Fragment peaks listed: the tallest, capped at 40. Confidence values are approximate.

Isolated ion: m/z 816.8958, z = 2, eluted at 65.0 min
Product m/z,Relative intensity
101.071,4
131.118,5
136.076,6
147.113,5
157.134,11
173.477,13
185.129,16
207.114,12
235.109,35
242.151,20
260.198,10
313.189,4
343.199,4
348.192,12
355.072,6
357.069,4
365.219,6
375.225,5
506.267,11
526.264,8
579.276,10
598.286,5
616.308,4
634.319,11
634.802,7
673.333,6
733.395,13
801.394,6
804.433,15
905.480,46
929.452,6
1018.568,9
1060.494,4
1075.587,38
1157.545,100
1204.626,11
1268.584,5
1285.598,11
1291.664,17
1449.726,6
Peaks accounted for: 526.264 y4; 673.333 y5; 801.394 y6; 929.452 y7; 1060.494 y8; 1157.545 y9; 579.276 y9²⁺; 1285.598 y10; 235.109 b2; 348.192 b3; 1268.584 y10-NH3; 207.114 a2; 313.189 int. AIQ; 101.071 immonium Q; 136.076 immonium Y
Candidate sequences:
1) YAIQPMQQFSYTR - near certain, 99%
Calculated monoisotopic mass: 1631.7766 Da | Explained intensity: 44% | Bond coverage: 8 of 12 | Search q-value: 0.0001 | Organism: Nitratidesulfovibrio vulgaris | Measured neutral mass: 1631.777 Da
Apparently also in the isolation window: IAGTSEGITAVQMDIK (2+, m/z 817.43): 147.113 y1; 185.129 b2; 242.151 b3; 260.198 y2; 343.199 b4; 375.225 y3; 506.267 y4; 733.395 y6; 804.433 y7; 905.480 y8; 1018.568 y9; 1075.587 y10; 1204.626 y11; 1291.664 y12; 1449.726 y14

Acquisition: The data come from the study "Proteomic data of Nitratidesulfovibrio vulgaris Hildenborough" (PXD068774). Organism(s): Nitratidesulfovibrio vulgaris str. Hildenborough. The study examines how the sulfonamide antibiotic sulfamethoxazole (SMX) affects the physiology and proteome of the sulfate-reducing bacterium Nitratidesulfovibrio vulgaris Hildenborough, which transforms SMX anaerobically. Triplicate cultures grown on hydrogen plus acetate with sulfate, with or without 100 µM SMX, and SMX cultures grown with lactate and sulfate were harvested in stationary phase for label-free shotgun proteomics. The sample: strain: Hildenborough DSM 644; material: whole cell pellet; treatment: no sulfamethoxazole; dose: 0 µM; medium: hydrogen, acetate, sulfate; time: day 31, late stationary phase; extract: tryptic digest of crude extract. The protease here was trypsin. Instrument = Orbitrap Fusion; fragmentation = HCD.